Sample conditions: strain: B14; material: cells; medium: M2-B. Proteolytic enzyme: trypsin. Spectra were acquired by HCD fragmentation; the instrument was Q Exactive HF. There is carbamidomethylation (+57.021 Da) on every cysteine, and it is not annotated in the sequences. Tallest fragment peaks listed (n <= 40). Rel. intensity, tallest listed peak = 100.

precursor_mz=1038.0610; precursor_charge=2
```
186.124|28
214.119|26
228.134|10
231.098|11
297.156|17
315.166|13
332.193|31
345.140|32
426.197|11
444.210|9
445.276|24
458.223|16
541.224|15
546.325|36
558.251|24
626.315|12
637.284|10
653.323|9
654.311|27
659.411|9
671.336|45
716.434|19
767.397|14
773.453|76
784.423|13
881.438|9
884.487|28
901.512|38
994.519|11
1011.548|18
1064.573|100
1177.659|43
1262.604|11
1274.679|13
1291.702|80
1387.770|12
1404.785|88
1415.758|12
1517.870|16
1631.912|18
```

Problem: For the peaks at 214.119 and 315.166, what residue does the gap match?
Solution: Spacing 101.047 -> threonine (T), residue mass 101.048.

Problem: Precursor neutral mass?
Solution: It comes to 2074.107 Da, via (m/z − 1.00728) × 2.

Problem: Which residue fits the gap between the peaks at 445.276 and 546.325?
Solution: Subtraction gives 101.049, which matches the residue mass of threonine (T) (101.048).

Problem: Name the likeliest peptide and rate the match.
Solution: NVTENILNLYQGGLTLGQK, high, 99%

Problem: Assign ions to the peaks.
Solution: a2 = 186.124; b2 = 214.119; NI internal = 228.134; TE internal = 231.098; b3-H2O = 297.156; b3 = 315.166; y3 = 332.193; TEN internal = 345.140; b4-H2O = 426.197; b4 = 444.210; y4 = 445.276; TENI internal = 458.223; b5-NH3 = 541.224; y5 = 546.325; b5 = 558.251; b6-H2O = 653.323; b6-NH3 = 654.311; y6 = 659.411; b6 = 671.336; y7 = 716.434; b7-NH3 = 767.397; y8 = 773.453; b7 = 784.423; b8-NH3 = 881.438; y9-NH3 = 884.487; y9 = 901.512; b9-NH3 = 994.519; b9 = 1011.548; y10 = 1064.573; y11 = 1177.659; y12-NH3 = 1274.679; y12 = 1291.702; y13-NH3 = 1387.770; y13 = 1404.785; y14 = 1517.870; y15 = 1631.912

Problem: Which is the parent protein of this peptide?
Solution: Endopeptidase PepO (pepO, D8DYM9), residues 152 to 170.

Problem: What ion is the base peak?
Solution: The peak at m/z 1064.573 is the ion y10, which here means the last 10 residues (YQGGLTLGQK), charge 1+.